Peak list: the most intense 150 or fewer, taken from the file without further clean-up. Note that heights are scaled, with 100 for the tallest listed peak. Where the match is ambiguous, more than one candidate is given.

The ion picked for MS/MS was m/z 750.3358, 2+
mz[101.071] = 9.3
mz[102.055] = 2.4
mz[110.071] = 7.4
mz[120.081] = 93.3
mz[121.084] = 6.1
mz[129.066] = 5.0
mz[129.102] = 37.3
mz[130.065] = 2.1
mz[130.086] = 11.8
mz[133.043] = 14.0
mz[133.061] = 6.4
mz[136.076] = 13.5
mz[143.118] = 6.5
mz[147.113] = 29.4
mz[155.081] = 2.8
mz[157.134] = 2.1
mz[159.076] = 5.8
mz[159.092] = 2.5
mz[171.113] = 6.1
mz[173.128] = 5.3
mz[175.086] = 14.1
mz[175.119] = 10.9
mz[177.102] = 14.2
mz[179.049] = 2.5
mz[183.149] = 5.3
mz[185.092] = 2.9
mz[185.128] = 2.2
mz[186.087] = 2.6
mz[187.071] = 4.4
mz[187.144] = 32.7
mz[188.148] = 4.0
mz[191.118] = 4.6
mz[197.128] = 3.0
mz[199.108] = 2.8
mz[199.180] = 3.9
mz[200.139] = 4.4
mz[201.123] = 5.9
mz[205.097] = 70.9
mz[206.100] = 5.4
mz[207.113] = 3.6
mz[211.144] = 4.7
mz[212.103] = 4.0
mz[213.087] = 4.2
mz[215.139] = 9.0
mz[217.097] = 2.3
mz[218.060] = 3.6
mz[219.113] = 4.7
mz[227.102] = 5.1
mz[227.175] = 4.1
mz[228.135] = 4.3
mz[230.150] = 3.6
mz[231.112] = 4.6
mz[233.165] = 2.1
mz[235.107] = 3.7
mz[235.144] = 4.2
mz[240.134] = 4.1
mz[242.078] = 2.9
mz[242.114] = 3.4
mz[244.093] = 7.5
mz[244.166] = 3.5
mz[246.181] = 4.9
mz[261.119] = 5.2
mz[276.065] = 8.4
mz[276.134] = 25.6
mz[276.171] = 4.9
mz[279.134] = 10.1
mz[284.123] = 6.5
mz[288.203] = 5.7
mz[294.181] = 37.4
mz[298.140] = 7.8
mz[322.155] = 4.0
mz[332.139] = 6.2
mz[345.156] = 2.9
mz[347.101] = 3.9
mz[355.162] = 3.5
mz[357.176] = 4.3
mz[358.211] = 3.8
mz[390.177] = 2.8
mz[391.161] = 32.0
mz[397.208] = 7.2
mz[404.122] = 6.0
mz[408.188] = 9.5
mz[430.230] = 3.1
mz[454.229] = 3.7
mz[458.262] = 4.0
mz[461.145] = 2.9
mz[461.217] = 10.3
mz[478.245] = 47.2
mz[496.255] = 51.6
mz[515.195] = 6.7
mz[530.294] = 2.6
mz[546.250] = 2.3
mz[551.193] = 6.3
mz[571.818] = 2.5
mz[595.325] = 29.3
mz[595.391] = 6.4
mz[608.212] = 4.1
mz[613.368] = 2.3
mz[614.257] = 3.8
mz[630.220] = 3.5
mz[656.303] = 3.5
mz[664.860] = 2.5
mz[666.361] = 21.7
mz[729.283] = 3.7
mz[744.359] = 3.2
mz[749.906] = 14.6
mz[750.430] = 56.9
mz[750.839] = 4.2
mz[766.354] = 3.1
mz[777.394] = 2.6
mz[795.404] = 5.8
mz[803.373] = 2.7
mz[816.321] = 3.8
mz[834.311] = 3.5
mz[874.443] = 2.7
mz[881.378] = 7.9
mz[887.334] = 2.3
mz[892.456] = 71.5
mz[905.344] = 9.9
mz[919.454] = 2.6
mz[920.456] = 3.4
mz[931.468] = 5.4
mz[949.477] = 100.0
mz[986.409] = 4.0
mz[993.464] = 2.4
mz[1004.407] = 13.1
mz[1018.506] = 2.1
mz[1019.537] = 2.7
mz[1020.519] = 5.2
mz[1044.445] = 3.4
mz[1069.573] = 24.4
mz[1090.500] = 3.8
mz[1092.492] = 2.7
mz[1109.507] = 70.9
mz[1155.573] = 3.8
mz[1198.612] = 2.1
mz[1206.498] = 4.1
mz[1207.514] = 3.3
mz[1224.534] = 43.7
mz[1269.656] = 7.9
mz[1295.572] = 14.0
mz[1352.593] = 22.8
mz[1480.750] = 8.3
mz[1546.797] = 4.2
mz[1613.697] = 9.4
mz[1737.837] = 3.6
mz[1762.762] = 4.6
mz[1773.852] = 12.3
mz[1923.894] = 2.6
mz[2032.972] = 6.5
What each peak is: 147.113 is y_1 +K, 294.181 is y_2 +F, 496.255 is y_3 +W(ox), 595.325 is y_4 +V, 666.361 is y_5 +A, 795.404 is y_6 +E, 892.456 is y_7 +P, 949.477 is y_8 +G, 1109.507 is y_9 +C(cam), 1224.534 is y_10 +D, 1295.572 is y_11 +A, 1352.593 is y_12 +G, 205.097 is b_2 +FG, 276.134 is b_3 +A, 391.161 is b_4 +D, 551.193 is b_5 +C(cam), 608.212 is b_6 +G, 834.311 is b_8 +PE, 905.344 is b_9 +A, 1004.407 is b_10 +V, 1206.498 is b_11 +W(ox), 129.102 is y_1-H2O, 130.086 is y_1-NH3, 276.171 is y_2-H2O, 478.245 is y_3-H2O, 777.394 is y_6-H2O, 874.443 is y_7-H2O, 931.468 is y_8-H2O, 546.250 is y_9-H2O++, 887.334 is b_9-H2O, 986.409 is b_10-H2O, 177.102 is a_2, 101.071 is int GA-CO, 129.066 is int GA, 143.118 is int AV-CO, 155.081 is int GP, 159.076 is int AD-CO, 171.113 is int AV, 187.071 is int AD, 199.108 is int PE-CO, 218.060 is int C(cam)G, 227.102 is int PE, 244.093 is int GAD, 276.065 is int DC(cam), 284.123 is int GPE, 298.140 is int PEA, 347.101 is int ADC(cam), 355.162 is int GPEA, 397.208 is int PEAV, 404.122 is int GADC(cam), 102.055 is immonium E, 120.081 is immonium F, 133.043 is immonium C(cam), 159.092 is immonium W, 121.084 is immonium F M+1, 206.100 is b_2 M+1
Possible sequences: {"FGADC(cam)GPEAVW(ox)FK": "fairly high"}
PTMs: carbamidomethylation on C5 and oxidation on W11 | Chemical formula: C69H94N16O20S | Calculated mass: 1498.6551 Da | Precursor neutral mass: 1498.657 Da | Order not fixed by the main ion series: none

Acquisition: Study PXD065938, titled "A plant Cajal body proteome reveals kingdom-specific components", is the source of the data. The sample was sourced from Nicotiana benthamiana. Sample conditions: material: leaf nuclear fractions and isolated Cajal bodies; extract: fluorescence-activated sorted nuclei and particles, crosslink reversed; method: label-free, Orbitrap Exploris 480, top20 HCD; pooled peak list. Cleavage enzyme: trypsin. Peaks come from MaxQuant's processed lists, in which most multiply charged fragments are given as 1+.